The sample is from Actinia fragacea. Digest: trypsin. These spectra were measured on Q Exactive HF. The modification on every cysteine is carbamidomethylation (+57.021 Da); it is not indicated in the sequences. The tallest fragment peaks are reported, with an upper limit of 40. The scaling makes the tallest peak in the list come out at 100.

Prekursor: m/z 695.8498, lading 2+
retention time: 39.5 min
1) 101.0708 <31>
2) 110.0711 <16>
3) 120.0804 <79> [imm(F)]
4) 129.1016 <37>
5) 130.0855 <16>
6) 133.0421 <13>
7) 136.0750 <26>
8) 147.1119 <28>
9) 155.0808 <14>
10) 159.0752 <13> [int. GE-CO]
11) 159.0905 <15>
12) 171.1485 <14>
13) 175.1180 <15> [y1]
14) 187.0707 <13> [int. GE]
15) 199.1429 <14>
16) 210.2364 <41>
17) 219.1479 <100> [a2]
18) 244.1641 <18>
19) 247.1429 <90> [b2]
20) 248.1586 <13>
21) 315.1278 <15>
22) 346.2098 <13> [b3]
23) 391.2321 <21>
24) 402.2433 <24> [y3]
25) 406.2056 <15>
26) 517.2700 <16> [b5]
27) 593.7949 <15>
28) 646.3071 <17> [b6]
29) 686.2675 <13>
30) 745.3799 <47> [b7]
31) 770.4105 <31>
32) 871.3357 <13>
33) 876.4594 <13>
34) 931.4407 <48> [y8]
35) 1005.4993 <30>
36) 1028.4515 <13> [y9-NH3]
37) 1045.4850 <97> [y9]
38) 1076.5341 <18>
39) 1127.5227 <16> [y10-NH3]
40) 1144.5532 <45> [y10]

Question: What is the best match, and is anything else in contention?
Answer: VFVNGEVEDNLR - high, 99%

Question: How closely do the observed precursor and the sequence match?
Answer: m/z calculated: 695.8517. Resulting error: -2.7 ppm.

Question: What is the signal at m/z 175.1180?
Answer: The ion at m/z 175.1180 is y1, corresponding to the last residue (R), charge 1+.

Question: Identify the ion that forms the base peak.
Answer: The peak at m/z 219.1479 is a2: the first 2 residues (VF), charge 1+, minus CO.